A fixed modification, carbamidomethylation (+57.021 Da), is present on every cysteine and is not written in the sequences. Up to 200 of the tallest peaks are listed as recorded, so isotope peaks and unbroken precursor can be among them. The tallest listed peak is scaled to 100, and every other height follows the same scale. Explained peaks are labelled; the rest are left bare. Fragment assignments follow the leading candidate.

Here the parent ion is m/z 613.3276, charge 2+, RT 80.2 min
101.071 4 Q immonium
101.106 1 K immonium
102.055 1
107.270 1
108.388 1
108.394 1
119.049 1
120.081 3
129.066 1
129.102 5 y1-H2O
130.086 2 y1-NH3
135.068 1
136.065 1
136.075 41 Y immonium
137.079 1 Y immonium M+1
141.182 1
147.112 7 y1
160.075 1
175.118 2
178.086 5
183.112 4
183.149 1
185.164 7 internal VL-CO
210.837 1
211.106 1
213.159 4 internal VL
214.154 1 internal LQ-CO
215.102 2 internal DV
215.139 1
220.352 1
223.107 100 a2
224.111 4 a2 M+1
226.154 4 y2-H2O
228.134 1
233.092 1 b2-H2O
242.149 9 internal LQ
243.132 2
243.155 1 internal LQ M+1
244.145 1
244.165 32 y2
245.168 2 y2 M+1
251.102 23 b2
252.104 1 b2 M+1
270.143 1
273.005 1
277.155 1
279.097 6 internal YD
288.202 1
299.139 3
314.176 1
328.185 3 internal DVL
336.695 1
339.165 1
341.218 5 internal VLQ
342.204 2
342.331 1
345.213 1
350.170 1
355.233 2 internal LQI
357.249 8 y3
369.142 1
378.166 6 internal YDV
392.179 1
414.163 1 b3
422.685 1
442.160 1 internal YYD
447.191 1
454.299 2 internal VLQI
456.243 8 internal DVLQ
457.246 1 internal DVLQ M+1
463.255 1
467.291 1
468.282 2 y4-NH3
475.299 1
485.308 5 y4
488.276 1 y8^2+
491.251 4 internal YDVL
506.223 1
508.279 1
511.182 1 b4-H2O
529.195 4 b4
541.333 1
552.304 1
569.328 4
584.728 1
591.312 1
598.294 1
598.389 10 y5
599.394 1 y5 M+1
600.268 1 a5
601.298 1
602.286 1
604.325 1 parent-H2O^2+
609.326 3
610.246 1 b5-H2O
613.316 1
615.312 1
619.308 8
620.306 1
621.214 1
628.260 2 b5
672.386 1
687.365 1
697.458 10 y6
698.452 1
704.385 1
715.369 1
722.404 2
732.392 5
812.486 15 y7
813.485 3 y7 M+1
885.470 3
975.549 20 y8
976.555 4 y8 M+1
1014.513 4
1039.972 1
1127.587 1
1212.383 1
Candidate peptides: {"SYYDVLQIPK": "very high"}
Elemental formula: C58H88N12O17
Theoretical neutral mass: 1224.6390 Da
Error: +1.3 ppm
Backbone bonds with an ion: 8 of 9
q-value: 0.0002
Order not fixed by the main ion series: S1-Y2

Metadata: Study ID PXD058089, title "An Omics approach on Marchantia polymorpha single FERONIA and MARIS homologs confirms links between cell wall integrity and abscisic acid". Sample source (organism): Marchantia polymorpha. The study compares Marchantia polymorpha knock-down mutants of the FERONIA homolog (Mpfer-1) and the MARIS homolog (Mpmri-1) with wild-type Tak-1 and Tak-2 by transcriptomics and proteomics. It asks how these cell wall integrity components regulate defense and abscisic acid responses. The peptides come from proteins digested with trypsin. Instrument used: Q Exactive Plus. Fragmentation used: HCD.